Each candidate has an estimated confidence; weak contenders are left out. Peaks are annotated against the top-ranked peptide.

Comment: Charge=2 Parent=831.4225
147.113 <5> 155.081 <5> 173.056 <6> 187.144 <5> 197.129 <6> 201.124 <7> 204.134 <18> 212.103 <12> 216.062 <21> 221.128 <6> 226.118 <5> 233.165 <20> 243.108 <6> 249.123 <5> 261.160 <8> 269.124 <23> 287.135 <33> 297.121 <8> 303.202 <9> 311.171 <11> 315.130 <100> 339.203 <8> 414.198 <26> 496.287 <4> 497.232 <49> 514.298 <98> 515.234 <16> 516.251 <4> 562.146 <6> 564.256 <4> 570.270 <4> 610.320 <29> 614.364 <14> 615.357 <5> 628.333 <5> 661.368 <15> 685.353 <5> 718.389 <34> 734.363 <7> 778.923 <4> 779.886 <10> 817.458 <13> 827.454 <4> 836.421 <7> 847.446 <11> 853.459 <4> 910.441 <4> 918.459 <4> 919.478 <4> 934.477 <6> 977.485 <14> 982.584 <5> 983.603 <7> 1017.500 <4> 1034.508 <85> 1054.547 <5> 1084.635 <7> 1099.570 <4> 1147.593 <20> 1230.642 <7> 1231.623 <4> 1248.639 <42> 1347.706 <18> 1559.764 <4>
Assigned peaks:
y1: 147.113
y2: 204.134
y3: 303.202
y5: 514.298
y6: 661.368
y7: 718.389
y8: 817.458
y9: 977.485
y10: 1034.508
y11: 1147.593
y12: 1248.639
y13: 1347.706
b2: 216.062
b3: 315.130
b4: 414.198
b6: 628.333
b7: 685.353
y12-NH3: 1231.623
b3-H2O: 297.121
b5-H2O: 497.232
b6-H2O: 610.320
a3: 287.135
internal VT: 201.124
internal PN: 212.103
internal PNV: 311.171
Leading candidate: (+43.01)-DGVVTIGC(+57.02)VGFPNVGK
Probability: 99%
Mods: carbamylation on the N-terminus and carbamidomethylation on C8; Formula: C72H116N20O23S; Calculated mass: 1660.8243 Da; Error: +3.7 ppm; Backbone bonds with an ion: 13 of 15; Protein match: Guanine nucleotide-binding protein-like 1 (GNL1, P36915); Location: 358-373; Protein's organism: Homo sapiens; Precursor neutral mass: 1660.830 Da

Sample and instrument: Biological source: Homo sapiens. Sample details: strain: NB4; material: cells; medium: RPMI-1640; method: label-free nanoLC-MS/MS, Q Exactive, Top10 HCD. The digestion used trypsin. Peptides were fragmented with HCD.